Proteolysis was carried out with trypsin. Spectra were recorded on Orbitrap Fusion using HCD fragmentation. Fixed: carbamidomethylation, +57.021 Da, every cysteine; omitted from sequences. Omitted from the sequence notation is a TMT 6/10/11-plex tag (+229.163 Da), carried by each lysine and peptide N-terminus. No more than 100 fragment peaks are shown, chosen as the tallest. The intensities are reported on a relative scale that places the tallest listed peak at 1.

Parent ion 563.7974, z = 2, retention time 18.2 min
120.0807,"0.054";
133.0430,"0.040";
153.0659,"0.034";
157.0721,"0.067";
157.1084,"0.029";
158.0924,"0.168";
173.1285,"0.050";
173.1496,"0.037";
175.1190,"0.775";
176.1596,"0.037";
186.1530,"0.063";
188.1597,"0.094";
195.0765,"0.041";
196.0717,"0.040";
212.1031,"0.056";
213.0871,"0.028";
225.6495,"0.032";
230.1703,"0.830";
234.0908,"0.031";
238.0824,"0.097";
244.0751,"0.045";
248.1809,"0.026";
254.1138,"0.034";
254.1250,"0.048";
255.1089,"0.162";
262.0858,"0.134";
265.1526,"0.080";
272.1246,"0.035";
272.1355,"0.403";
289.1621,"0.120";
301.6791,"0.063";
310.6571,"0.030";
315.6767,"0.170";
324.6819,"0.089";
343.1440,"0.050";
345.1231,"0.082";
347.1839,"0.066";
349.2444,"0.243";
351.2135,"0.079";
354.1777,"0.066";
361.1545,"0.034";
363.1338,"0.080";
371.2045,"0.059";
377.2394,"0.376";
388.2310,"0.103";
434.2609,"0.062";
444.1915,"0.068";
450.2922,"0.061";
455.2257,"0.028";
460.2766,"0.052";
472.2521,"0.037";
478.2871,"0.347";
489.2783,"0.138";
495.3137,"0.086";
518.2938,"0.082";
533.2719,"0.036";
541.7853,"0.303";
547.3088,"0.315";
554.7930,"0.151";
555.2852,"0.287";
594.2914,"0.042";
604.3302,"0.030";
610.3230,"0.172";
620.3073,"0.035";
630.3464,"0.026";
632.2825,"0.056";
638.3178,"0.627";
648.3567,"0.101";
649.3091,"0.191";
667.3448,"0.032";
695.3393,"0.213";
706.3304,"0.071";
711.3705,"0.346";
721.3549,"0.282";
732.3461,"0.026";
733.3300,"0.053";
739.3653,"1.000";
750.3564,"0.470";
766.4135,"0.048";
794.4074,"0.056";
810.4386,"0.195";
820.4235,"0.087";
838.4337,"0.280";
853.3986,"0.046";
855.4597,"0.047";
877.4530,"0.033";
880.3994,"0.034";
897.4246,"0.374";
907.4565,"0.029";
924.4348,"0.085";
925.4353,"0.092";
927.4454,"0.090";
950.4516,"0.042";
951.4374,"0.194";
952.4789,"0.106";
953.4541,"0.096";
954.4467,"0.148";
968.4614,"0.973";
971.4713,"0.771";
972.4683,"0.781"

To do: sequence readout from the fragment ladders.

Precursor at m/z 563.7974 and 2+, hence neutral mass 1125.580 Da.

The y ladder begins at 19.018 (water plus a proton) and is read from the C-terminus:
y1 175.1190: +156.1012 = R
y2 289.1621: +114.0431 = N
y3 388.2310: +99.0689 = V
y4 489.2783: +101.0473 = T
y5 649.3091: +160.0308 = C(+57.02)
y6 750.3564: +101.0473 = T
Gap between the last y ion and the whole peptide (MH+): 376.23 = F with the terminal +229.16

b ladder from the N-terminus, baseline proton = 1.007:
b1 377.2394: +376.2321 = F with the terminal +229.16
b2 478.2871: +101.0477 = T
b3 638.3178: +160.0307 = C(+57.02)
b4 739.3653: +101.0475 = T
b5 838.4337: +99.0684 = V
b6 952.4789: +114.0452 = N
From: last b ion; to: whole peptide (MH+ - H2O); difference: 156.10 = R

With a calculated mass of 1125.580 Da, FTCTVNR is the matched peptide.

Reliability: very strong
Peaks accounted for: 120.0807: Imm-F, 133.0430: Imm-C(cam), 157.1084: y1-H2O, 158.0924: y1-NH3, 175.1190: y1, 230.1703: intact tag, 234.0908: int(TC-CO), 244.0751: int(TC-H2O), 262.0858: int(TC), 272.1355: y2-NH3, 289.1621: y2, 343.1440: int(CTV-H2O), 345.1231: int(TCT-H2O), 349.2444: a1, 361.1545: int(CTV), 363.1338: int(TCT), 371.2045: y3-NH3, 377.2394: b1, 388.2310: y3, 450.2922: a2, 460.2766: b2-H2O, 472.2521: y4-NH3, 478.2871: b2, 489.2783: y4, 554.7930: parent-H2O^2, 555.2852: parent-NH3^2, 610.3230: a3, 620.3073: b3-H2O, 632.2825: y5-NH3, 638.3178: b3, 649.3091: y5, 711.3705: a4, 721.3549: b4-H2O, 732.3461: y6-H2O, 733.3300: y6-NH3, 739.3653: b4, 750.3564: y6, 810.4386: a5, 820.4235: b5-H2O, 838.4337: b5, 952.4789: b6